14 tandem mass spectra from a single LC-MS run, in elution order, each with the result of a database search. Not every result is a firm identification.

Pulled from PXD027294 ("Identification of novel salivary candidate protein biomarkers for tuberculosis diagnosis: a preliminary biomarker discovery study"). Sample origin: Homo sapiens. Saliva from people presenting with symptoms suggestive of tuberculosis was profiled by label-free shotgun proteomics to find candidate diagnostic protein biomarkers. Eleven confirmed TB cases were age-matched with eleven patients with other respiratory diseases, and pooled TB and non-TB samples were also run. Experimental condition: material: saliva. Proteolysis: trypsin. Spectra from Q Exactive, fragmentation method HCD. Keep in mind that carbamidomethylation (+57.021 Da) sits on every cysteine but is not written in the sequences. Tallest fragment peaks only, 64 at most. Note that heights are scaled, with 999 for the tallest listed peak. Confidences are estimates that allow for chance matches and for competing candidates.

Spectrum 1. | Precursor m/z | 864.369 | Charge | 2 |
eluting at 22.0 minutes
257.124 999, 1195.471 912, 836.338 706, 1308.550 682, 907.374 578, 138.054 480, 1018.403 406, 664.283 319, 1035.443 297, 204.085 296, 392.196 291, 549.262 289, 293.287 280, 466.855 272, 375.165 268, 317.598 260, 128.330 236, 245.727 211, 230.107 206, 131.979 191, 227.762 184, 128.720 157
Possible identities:
- AGQYLCQAGDDSNSNK (prob. 99%)
Ions assigned:
m/z 257.124: b3
m/z 1195.471: y11
m/z 836.338: y8
m/z 1308.550: y12
m/z 907.374: y9
m/z 1018.403: y10-NH3
m/z 664.283: y6
m/z 1035.443: y10
m/z 549.262: y5

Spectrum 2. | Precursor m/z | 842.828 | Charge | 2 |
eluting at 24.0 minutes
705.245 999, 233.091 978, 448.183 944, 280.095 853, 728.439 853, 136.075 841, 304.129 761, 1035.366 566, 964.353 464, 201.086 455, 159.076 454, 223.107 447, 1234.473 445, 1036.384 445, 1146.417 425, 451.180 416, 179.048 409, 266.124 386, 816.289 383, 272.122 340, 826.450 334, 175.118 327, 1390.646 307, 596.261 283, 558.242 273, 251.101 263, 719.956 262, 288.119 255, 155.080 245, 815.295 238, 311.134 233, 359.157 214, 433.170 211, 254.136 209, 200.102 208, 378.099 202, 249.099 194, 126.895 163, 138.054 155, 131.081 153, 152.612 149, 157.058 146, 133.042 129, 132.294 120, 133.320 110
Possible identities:
- YSAEAQAMQHQCTC (prob. 99%)
Ions assigned:
m/z 705.245: y5
m/z 233.091: b2-H2O
m/z 280.095: y2
m/z 136.075: Y immonium
m/z 304.129: b3-H2O
m/z 1035.366: y8
m/z 201.086: int AE
m/z 159.076: int SA
m/z 223.107: a2
m/z 1234.473: y10
m/z 1146.417: y9-NH3
m/z 451.180: b4
m/z 179.048: y1
m/z 266.124: int QH
m/z 272.122: int AEA
m/z 251.101: b2
m/z 288.119: int SAE
m/z 815.295: y6-H2O
m/z 359.157: int SAEA
m/z 433.170: b4-H2O
m/z 200.102: int AQ
m/z 131.081: int SA-CO
m/z 133.042: C(cam) immonium

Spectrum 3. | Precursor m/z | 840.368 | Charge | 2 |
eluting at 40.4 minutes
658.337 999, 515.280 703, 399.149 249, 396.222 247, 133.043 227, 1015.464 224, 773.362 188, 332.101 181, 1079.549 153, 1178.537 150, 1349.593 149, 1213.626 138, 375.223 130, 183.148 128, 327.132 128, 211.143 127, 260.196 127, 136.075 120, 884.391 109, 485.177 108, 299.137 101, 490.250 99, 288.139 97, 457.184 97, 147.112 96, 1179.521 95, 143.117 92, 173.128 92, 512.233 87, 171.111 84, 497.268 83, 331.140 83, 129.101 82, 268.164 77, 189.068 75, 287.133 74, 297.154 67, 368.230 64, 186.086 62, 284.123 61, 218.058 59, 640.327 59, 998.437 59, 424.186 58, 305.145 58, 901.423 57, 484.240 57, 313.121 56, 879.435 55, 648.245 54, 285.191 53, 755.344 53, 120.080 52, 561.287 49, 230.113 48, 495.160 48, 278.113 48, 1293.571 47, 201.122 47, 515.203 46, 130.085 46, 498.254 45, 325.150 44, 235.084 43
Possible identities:
- GLCGNYNQDPADDLK (prob. 99%)
Ions assigned:
m/z 658.337: y6
m/z 399.149: int DPAD
m/z 133.043: C(cam) immonium
m/z 1015.464: y9
m/z 773.362: y7
m/z 332.101: int CGN
m/z 1178.537: y10
m/z 1349.593: y12
m/z 375.223: y3
m/z 260.196: y2
m/z 136.075: Y immonium
m/z 884.391: y8-NH3
m/z 485.177: b5-NH3
m/z 490.250: y4
m/z 147.112: y1
m/z 143.117: a2
m/z 512.233: int PADDL
m/z 171.111: b2
m/z 331.140: b3
m/z 129.101: y1-H2O
m/z 284.123: int DPA
m/z 218.058: int CG
m/z 640.327: y6-H2O
m/z 998.437: y9-NH3
m/z 901.423: y8
m/z 648.245: b6-NH3
m/z 755.344: y7-H2O
m/z 561.287: y5
m/z 495.160: int CGNY
m/z 278.113: int NY
m/z 130.085: y1-NH3

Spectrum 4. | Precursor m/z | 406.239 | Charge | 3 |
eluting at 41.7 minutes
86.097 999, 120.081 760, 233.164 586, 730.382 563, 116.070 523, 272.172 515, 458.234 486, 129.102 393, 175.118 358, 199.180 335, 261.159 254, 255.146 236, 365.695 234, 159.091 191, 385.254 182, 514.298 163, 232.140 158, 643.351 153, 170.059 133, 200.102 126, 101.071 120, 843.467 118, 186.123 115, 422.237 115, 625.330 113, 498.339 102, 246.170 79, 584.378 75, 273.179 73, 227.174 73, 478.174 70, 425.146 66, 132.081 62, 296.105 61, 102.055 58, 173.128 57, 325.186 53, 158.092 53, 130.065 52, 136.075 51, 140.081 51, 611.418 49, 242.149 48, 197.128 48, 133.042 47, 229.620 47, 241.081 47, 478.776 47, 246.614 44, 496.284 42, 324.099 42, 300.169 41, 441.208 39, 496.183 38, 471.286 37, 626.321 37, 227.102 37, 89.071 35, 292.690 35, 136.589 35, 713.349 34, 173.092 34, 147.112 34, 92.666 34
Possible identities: no reliable match

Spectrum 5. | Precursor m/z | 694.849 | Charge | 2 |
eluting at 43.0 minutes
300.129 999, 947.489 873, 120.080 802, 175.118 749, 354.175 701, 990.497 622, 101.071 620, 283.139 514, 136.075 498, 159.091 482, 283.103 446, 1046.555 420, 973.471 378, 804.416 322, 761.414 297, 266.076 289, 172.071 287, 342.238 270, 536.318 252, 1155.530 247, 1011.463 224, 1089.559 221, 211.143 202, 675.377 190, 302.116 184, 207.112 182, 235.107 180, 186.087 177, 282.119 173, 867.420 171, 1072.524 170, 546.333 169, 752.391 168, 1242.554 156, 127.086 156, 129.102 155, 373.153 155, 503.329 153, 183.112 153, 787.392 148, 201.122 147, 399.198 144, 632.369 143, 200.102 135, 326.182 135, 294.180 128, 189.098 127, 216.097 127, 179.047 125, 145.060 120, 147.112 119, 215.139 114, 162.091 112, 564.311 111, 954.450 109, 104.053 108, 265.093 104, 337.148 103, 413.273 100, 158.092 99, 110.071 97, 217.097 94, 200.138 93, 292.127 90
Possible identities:
- NGQVWEESLK[+43.0058]R (prob. 85%)
Ions assigned:
m/z 300.129: b3
m/z 175.118: y1
m/z 990.497: y7
m/z 101.071: Q immonium
m/z 159.091: W immonium
m/z 283.103: b3-NH3
m/z 973.471: y7-NH3
m/z 804.416: y6
m/z 172.071: b2
m/z 1089.559: y8
m/z 675.377: y5
m/z 282.119: b3-H2O
m/z 546.333: y4
m/z 787.392: y6-NH3
m/z 399.198: b4
m/z 158.092: y1-NH3

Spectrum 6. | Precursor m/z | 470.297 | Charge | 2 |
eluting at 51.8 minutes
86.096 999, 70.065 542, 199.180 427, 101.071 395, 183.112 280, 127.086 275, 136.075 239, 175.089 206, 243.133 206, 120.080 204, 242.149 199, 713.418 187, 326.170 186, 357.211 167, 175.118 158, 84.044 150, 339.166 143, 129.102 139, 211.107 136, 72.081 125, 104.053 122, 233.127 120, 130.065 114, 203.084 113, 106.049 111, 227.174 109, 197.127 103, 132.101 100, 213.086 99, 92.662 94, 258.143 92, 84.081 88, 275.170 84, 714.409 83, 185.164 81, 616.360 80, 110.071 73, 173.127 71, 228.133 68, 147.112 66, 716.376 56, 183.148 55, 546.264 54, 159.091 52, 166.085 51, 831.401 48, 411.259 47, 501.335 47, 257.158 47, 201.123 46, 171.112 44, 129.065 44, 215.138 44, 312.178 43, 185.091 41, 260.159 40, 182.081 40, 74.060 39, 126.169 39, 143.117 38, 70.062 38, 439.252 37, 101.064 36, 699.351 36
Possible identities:
- LLPDLIQK (prob. 75%)
Ions assigned:
m/z 86.096: L/I immonium
m/z 70.065: P immonium
m/z 199.180: a2
m/z 101.071: Q immonium
m/z 713.418: y6
m/z 326.170: int LPD
m/z 357.211: y6++
m/z 84.044: Q-NH3 immonium
m/z 129.102: y1-H2O
m/z 227.174: b2
m/z 258.143: y2-NH3
m/z 84.081: K-NH3 immonium
m/z 275.170: y2
m/z 616.360: y5
m/z 147.112: y1
m/z 411.259: a4
m/z 501.335: y4
m/z 257.158: y2-H2O
m/z 439.252: b4

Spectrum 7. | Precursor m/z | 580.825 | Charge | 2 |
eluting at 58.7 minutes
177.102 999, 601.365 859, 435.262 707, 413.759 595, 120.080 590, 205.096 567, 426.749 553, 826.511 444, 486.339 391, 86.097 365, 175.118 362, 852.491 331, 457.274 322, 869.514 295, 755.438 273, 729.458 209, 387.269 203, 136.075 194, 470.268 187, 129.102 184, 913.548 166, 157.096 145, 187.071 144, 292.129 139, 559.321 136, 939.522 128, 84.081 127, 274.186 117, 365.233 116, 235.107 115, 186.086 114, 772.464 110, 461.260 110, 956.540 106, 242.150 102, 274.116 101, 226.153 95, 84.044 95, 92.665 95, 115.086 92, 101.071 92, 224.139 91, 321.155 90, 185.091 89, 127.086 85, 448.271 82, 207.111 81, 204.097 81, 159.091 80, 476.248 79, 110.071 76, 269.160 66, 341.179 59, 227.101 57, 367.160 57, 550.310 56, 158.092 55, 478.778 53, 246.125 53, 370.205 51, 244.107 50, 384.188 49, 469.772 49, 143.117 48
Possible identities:
- GFSPK[+43.0058]DVLVR (prob. 90%)
Ions assigned:
m/z 177.102: a2
m/z 601.365: y5
m/z 435.262: y7++
m/z 120.080: F immonium
m/z 205.096: b2
m/z 426.749: y7-NH3++
m/z 486.339: y4
m/z 86.097: L/I immonium
m/z 175.118: y1
m/z 852.491: y7-NH3
m/z 869.514: y7
m/z 755.438: y6-NH3
m/z 387.269: y3
m/z 470.268: y8-NH3++
m/z 157.096: int SP-CO
m/z 292.129: b3
m/z 939.522: y8-NH3
m/z 274.186: y2
m/z 235.107: int FS
m/z 772.464: y6
m/z 956.540: y8
m/z 274.116: b3-H2O
m/z 185.091: int SP
m/z 207.111: int FS-CO
m/z 269.160: int PK[+43.0058]
m/z 158.092: y1-NH3
m/z 478.778: y8++
m/z 384.188: int PK[+43.0058]D
m/z 469.772: y8-H2O++

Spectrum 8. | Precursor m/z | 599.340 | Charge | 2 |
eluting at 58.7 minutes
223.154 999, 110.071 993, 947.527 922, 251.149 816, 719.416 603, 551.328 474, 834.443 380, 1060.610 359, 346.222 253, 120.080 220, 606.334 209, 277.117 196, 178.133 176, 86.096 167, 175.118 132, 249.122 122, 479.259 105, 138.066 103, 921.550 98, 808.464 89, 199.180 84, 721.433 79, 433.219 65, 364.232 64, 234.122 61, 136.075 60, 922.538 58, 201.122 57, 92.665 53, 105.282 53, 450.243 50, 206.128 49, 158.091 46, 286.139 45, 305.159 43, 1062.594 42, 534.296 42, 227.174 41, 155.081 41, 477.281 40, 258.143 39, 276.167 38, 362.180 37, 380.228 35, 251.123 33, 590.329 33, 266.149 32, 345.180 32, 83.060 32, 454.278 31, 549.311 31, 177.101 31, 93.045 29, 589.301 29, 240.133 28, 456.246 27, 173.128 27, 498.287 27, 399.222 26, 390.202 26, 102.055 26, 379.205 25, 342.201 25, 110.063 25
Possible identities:
- HLIDIGVAGFR (prob. 99%)
Ions assigned:
m/z 223.154: a2
m/z 110.071: H immonium
m/z 947.527: y9
m/z 251.149: b2
m/z 719.416: y7
m/z 834.443: y8
m/z 1060.610: y10
m/z 346.222: b3-H2O
m/z 120.080: F immonium
m/z 606.334: y6
m/z 86.096: L/I immonium
m/z 175.118: y1
m/z 479.259: b4
m/z 199.180: int LI-CO
m/z 433.219: y4-NH3
m/z 364.232: b3
m/z 450.243: y4
m/z 158.091: y1-NH3
m/z 286.139: int DIG
m/z 305.159: y2-NH3
m/z 227.174: int LI
m/z 362.180: y3-NH3
m/z 590.329: p-H2O++
m/z 549.311: y5
m/z 589.301: y6-NH3
m/z 399.222: int IDIG
m/z 379.205: y3
m/z 342.201: int LID

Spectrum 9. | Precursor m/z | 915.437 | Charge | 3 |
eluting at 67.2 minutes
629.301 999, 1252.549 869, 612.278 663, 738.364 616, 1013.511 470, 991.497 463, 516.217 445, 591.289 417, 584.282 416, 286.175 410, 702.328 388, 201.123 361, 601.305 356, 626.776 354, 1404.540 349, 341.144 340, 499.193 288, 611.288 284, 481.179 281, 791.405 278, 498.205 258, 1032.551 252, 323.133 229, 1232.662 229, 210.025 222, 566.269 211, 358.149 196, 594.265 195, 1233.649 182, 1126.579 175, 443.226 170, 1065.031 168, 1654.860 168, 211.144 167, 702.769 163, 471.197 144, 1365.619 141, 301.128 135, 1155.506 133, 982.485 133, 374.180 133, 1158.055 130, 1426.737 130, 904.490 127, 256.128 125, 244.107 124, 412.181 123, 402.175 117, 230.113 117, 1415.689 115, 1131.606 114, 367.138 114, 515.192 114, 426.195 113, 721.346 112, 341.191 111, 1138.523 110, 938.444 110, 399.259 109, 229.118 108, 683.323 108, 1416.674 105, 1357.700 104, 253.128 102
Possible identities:
- ETQAGEFPMVNNGHTVQISLPSTMR (prob. 90%)
Ions assigned:
m/z 991.497: y18++
m/z 591.289: y5
m/z 341.144: b3-H2O
m/z 791.405: y7
m/z 1032.551: y9
m/z 1232.662: y11
m/z 1065.031: y19++
m/z 982.485: y18-H2O++
m/z 1158.055: y21++
m/z 1426.737: y13
m/z 904.490: y8
m/z 412.181: b4-H2O
m/z 1131.606: y10

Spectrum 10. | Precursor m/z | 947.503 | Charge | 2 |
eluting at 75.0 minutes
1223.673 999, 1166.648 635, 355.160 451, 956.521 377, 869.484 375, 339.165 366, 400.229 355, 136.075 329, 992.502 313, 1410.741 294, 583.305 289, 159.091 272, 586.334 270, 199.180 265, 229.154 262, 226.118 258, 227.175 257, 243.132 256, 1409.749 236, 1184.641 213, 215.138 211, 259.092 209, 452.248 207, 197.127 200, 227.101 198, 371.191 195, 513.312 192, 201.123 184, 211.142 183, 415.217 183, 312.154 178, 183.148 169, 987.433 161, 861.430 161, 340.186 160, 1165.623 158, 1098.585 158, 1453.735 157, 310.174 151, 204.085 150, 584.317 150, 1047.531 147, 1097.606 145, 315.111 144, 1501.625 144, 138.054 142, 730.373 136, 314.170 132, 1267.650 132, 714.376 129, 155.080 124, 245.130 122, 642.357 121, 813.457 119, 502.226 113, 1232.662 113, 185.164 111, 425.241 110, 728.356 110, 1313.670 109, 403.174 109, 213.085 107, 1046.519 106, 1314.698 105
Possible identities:
- LLEEWGPLSGGLELPQR (prob. 99%)
Ions assigned:
m/z 1223.673: y12
m/z 1166.648: y11
m/z 956.521: y9
m/z 869.484: y8
m/z 400.229: y3
m/z 1410.741: y13 13C
m/z 159.091: W immonium
m/z 199.180: a2
m/z 227.175: b2
m/z 1409.749: y13
m/z 513.312: y4
m/z 340.186: int ELP
m/z 642.357: y5
m/z 728.356: b6

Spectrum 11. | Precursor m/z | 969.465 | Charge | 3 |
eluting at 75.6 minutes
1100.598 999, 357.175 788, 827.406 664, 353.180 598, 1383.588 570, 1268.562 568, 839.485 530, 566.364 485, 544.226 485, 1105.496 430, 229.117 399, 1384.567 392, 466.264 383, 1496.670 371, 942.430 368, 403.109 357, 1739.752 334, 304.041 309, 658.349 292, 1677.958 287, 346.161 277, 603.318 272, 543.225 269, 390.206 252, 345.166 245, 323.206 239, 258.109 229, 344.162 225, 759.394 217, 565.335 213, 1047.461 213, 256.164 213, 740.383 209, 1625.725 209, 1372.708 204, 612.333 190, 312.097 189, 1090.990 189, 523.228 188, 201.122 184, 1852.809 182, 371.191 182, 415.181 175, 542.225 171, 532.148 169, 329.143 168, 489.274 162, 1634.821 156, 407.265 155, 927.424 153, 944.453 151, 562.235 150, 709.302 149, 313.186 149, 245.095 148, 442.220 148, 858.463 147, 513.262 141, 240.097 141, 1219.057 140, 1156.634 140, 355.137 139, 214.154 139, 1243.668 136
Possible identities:
- VEQIAAIAQ[+0.9840]ELNELDYYDSHNVNTR (prob. 35%)
- VEQIAAIAQELNELDYYDSHNVNTR isolated at M+1 (prob. 25%)
- VEQIAAIAQELN[+0.9840]ELDYYDSHNVNTR (prob. 20%)
Ions assigned (top candidate):
m/z 357.175: b3
m/z 827.406: y7
m/z 353.180: int EQI-H2O
m/z 1383.588: y11
m/z 1268.562: y10
m/z 1105.496: y9
m/z 229.117: b2
m/z 1496.670: y12
m/z 942.430: y8
m/z 1739.752: y14
m/z 603.318: y5
m/z 390.206: y3
m/z 1047.461: y17-NH3++
m/z 256.164: int IAA
m/z 740.383: y6
m/z 1625.725: y13
m/z 612.333: b6
m/z 201.122: a2
m/z 371.191: int EQI
m/z 489.274: y4
m/z 313.186: int QIA
m/z 1219.057: y21++

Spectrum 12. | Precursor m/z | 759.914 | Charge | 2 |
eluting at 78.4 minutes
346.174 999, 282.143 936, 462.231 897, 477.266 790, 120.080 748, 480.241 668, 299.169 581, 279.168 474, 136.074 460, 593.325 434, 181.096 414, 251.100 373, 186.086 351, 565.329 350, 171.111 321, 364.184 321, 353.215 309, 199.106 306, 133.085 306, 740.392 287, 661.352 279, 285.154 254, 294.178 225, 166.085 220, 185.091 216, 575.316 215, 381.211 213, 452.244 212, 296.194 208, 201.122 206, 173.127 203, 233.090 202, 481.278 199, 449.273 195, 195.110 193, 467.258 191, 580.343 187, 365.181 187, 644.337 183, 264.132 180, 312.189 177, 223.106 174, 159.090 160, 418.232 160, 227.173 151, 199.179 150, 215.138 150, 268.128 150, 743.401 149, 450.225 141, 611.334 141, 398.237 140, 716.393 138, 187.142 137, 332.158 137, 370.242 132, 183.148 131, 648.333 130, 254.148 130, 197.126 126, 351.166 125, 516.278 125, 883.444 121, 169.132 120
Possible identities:
- YSIIGQVPPSPTLF (prob. 85%)
Ions assigned:
m/z 346.174: b3-H2O
m/z 282.143: int PPS
m/z 477.266: b4
m/z 120.080: F immonium
m/z 480.241: int PPSPT
m/z 299.169: int IGQ
m/z 279.168: y2
m/z 136.074: Y immonium
m/z 593.325: int PPSPTL
m/z 251.100: b2
m/z 364.184: b3
m/z 740.392: y7-H2O
m/z 661.352: y6
m/z 285.154: int GQV
m/z 294.178: int VPP
m/z 166.085: y1
m/z 381.211: int VPPS
m/z 233.090: b2-H2O
m/z 449.273: a4
m/z 644.337: b6-H2O
m/z 264.132: int PPS-H2O
m/z 312.189: int PTL
m/z 223.106: a2
m/z 743.401: b7-H2O
m/z 398.237: int IGQV
m/z 516.278: b5-H2O

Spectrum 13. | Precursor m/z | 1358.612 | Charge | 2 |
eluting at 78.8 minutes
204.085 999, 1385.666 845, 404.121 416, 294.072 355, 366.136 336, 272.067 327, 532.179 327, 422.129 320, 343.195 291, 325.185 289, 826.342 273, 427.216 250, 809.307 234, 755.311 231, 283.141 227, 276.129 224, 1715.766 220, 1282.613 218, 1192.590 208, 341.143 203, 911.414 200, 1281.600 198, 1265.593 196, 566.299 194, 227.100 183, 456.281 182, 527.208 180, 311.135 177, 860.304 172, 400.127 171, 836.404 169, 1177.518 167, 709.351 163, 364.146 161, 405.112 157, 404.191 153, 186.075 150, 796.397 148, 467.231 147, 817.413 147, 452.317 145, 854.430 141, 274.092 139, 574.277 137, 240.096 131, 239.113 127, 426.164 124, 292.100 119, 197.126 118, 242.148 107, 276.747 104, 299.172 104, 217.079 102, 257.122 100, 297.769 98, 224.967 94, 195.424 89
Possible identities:
- LTQLPENGGWNAPITDFYFQQCD isolated at M+2 (prob. 40%)
- LTQLPENGGWN[+0.9840]APITDFYFQQCD isolated at M+1 (prob. 10%)
- LTQLPEN[+0.9840]GGWNAPITDFYFQQCD isolated at M+1 (prob. 10%)
The 1 Da shift has two readings: isotope or deamidation.
Ions assigned (top candidate):
m/z 404.121: y3-H2O
m/z 294.072: y2
m/z 532.179: y4-H2O
m/z 422.129: y3
m/z 343.195: b3
m/z 325.185: b3-H2O
m/z 427.216: int PITD
m/z 1282.613: b12 13C
m/z 1192.590: b11-H2O
m/z 341.143: int PEN
m/z 1281.600: b12
m/z 456.281: b4
m/z 527.208: int TDFY
m/z 860.304: y6
m/z 836.404: b8-NH3
m/z 364.146: int TDF
m/z 405.112: y3-NH3
m/z 404.191: int FQQ
m/z 796.397: b7
m/z 574.277: int PITDF
m/z 426.164: int DFY
m/z 197.126: b2-H2O

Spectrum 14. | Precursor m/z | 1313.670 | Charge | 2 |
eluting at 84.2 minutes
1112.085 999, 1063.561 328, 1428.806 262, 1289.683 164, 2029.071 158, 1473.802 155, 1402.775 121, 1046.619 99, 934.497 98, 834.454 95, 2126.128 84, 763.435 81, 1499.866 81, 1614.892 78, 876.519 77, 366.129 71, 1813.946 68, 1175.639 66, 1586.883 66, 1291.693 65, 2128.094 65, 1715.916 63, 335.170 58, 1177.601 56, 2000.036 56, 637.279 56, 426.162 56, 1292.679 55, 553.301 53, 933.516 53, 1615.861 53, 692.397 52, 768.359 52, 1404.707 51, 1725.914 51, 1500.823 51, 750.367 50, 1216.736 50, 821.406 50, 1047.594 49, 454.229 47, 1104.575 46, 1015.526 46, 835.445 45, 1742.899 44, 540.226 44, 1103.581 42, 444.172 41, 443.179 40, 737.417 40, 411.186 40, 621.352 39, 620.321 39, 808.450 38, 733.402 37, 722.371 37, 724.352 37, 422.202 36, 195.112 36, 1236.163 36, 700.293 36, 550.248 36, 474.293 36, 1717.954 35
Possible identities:
- YK[+43.0058]SYDIAQDAPDGLAVLAAFVEVK (prob. 90%)
Ions assigned:
m/z 1428.806: y14
m/z 1046.619: y10
m/z 763.435: y7
m/z 1499.866: y15
m/z 1614.892: y16
m/z 876.519: y8
m/z 366.129: int SYD
m/z 1813.946: y18
m/z 335.170: b2
m/z 553.301: int PDGLAV
m/z 692.397: y6
m/z 1725.914: y17-NH3
m/z 1216.736: y12
m/z 454.229: int PDGLA
m/z 1742.899: y17
m/z 621.352: y5
m/z 422.202: b3
m/z 700.293: b5
m/z 474.293: y4